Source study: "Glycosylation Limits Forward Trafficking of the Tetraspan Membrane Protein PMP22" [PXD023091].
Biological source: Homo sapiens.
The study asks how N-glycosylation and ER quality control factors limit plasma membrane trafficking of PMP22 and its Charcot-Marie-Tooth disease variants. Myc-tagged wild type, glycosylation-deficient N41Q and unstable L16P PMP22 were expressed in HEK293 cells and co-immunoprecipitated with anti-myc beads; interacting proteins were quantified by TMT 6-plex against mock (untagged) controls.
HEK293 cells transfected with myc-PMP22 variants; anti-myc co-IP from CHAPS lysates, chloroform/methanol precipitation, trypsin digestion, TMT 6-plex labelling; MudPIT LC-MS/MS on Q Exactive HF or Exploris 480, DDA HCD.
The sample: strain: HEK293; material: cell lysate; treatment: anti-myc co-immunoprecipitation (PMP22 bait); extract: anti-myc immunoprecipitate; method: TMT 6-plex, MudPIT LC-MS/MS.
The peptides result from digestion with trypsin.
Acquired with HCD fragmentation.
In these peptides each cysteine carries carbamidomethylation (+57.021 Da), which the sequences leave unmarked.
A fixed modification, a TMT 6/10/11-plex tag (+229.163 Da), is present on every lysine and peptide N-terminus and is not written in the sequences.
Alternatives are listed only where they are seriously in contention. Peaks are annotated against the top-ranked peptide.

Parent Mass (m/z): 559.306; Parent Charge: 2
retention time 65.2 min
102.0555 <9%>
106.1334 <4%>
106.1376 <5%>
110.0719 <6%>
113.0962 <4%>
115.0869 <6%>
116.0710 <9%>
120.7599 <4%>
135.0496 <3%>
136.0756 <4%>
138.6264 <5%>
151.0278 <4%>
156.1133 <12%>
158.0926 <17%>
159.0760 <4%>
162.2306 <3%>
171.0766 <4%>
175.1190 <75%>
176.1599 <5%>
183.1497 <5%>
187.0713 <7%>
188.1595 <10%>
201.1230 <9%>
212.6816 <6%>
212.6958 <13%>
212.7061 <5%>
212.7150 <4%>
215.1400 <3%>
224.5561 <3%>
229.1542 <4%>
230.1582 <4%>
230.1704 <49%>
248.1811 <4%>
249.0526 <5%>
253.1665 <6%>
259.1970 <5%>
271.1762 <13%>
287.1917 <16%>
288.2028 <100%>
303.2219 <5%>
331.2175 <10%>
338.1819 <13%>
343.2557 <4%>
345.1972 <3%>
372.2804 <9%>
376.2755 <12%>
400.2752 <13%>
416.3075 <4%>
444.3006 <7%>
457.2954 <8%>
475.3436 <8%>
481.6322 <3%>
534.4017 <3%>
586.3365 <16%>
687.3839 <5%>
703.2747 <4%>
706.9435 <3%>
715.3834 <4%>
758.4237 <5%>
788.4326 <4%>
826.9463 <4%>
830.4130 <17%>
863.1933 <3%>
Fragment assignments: y2 (288.20) | y1 (175.12) | whole tag (230.17) | y1-17 (158.09) | b6 (830.41) | b1 (287.19) | b4 (586.34) | y2-17 (271.18) | b2 (400.28) | a2 (372.28) | immonium E (102.06) | b3 (457.30) | internal GE (187.07) | a5 (687.38) | a1 (259.20) | b5 (715.38) | internal GE-28 (159.08)
Best match: GLGEEDIR
Confidence: firm
Alternatives: none
Modifications: only the fixed ones; Molecular formula: C44[13C]4H81N12[15N]O17; Theoretical neutral mass: 1116.5978 Da; Matched intensity: 59%; Protein match: Atypical kinase COQ8B, mitochondrial (COQ8B, Q96D53); Location: 53-60; Protein's organism: Homo sapiens; Observed mass: 1116.597 Da; Residues the ladder does not order: none